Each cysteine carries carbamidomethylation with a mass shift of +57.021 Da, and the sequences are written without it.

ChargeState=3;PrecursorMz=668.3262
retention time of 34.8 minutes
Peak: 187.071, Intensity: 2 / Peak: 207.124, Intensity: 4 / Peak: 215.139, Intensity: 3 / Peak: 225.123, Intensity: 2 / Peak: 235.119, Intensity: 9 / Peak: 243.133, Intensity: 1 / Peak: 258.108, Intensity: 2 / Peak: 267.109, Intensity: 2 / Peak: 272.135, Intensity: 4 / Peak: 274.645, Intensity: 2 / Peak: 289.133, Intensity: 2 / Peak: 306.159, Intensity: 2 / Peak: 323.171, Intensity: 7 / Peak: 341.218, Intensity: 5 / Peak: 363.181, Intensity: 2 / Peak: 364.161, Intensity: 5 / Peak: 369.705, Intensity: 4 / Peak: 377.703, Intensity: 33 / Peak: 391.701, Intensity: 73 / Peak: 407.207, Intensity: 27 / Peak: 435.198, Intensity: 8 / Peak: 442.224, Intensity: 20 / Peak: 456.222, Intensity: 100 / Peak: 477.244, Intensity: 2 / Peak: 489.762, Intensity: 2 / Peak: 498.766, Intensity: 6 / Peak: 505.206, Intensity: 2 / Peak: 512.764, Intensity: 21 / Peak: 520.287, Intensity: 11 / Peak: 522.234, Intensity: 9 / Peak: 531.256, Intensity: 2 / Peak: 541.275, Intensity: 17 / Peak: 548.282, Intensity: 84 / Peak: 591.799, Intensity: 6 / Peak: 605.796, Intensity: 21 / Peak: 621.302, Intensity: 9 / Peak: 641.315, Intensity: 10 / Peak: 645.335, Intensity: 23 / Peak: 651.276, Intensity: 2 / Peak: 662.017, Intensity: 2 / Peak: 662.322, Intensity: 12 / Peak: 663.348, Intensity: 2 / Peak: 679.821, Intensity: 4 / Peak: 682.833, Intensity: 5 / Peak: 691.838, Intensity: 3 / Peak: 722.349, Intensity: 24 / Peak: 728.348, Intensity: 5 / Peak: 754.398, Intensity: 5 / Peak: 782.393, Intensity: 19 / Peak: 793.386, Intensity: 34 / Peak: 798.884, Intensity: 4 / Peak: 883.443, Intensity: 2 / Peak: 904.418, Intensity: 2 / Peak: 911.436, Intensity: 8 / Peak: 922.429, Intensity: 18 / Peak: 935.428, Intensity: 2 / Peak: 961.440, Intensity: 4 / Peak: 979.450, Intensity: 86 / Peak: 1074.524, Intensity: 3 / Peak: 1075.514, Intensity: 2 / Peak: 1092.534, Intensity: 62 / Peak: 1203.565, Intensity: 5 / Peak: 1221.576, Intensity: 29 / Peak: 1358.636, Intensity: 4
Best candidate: RDYLPHELGEATVDTMR
Estimated probability: 99%
Modifications: none
Protein: D-lactate dehydrogenase (cytochrome) (CTHT_0073400, G0SHU4)
Observed mass: 2001.957 Da
Explained peaks: 456.222 = b(7)++; 979.450 = y(9)+; 548.282 = b(4)+; 391.701 = b(6)++; 1092.534 = y(10)+; 793.386 = y(7)+; 1221.576 = y(11)+; 407.207 = y(3)+; 722.349 = y(6)+; 645.335 = b(5)+; 512.764 = b(8)++; 605.796 = b(10)++; 782.393 = b(6)+; 922.429 = y(8)+; 541.275 = b(9)++; 662.322 = parent-H2O+++; 520.287 = a(4)+; 641.315 = b(11)++; 621.302 = y(5)+; 235.119 = internal PH; 522.234 = y(4)+; 435.198 = b(3)+; 911.436 = b(7)+; 323.171 = b(5)++; 682.833 = b(12)-H2O++; 1203.565 = y(11)-H2O+; 364.161 = internal PHE; 754.398 = a(6)+; 728.348 = y(13)++; 207.124 = internal PH-CO; 961.440 = y(9)-H2O+; 272.135 = b(2)+; 798.884 = b(14)++; 1358.636 = y(12)+; 679.821 = y(12)++; 215.139 = internal EL-CO; 1074.524 = y(10)-H2O+; 691.838 = b(12)++; 904.418 = y(8)-H2O+; 274.645 = b(4)++; 187.071 = internal GE; 477.244 = internal LPHE; 258.108 = internal GEA; 531.256 = b(4)-NH3+; 1075.514 = y(10)-NH3+; 505.206 = y(4)-NH3+; 267.109 = internal HE; 289.133 = y(2)-NH3+; 306.159 = y(2)+; 883.443 = a(7)+; 225.123 = internal EL-H2O; 243.133 = internal EL

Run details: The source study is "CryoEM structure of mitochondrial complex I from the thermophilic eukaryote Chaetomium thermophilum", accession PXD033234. Source species: Thermochaetoides thermophila. The sample: material: purified mitochondrial complex I. Digestion enzyme: trypsin. Fragmentation: HCD; instrument: Orbitrap Fusion Lumos.